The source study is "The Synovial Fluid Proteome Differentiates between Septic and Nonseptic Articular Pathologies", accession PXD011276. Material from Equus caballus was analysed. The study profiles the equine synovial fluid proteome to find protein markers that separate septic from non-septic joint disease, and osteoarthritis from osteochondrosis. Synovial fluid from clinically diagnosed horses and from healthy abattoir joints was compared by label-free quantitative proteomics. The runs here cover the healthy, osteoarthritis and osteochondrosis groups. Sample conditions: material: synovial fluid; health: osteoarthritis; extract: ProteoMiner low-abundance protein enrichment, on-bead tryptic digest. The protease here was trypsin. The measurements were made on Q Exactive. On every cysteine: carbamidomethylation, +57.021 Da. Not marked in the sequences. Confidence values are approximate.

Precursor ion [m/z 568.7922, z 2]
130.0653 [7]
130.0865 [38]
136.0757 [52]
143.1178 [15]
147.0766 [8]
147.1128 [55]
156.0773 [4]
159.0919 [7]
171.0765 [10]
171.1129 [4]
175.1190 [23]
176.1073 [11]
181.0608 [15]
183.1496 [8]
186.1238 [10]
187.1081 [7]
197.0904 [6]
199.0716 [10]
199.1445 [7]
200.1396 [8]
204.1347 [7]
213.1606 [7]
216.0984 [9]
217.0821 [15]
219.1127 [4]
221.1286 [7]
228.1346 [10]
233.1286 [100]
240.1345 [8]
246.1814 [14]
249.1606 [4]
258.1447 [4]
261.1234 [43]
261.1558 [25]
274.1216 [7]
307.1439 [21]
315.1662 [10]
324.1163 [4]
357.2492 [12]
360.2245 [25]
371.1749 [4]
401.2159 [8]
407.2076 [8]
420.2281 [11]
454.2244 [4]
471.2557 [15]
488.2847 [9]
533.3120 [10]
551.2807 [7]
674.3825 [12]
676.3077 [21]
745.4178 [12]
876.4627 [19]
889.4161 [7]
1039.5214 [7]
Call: PYMASVQVGGK
Chance of being right: 99%
Formula: C50H81N13O15S
Precursor error: +0.2 ppm
Matched intensity: 60%
Bonds covered: 9 of 10
Organism: Equus caballus
Fragment annotation: {"a2": 233.1286, "y1": 147.1128, "Imm-Y": 136.0757, "b2": 261.1234, "y1-NH3": 130.0865, "y3": 261.1558, "y4": 360.2245, "y9": 876.4627, "y5-NH3": 471.2557, "y8": 745.4178, "y7": 674.3825, "y2-H2O": 186.1238, "internal-SVQ": 315.1662, "internal-VQ": 228.1346, "y5": 488.2847, "internal-ASV-H2O": 240.1345, "internal-VQ-CO": 200.1396, "y2": 204.1347, "y10": 1039.5214, "y2-NH3": 187.1081, "internal-ASV": 258.1447}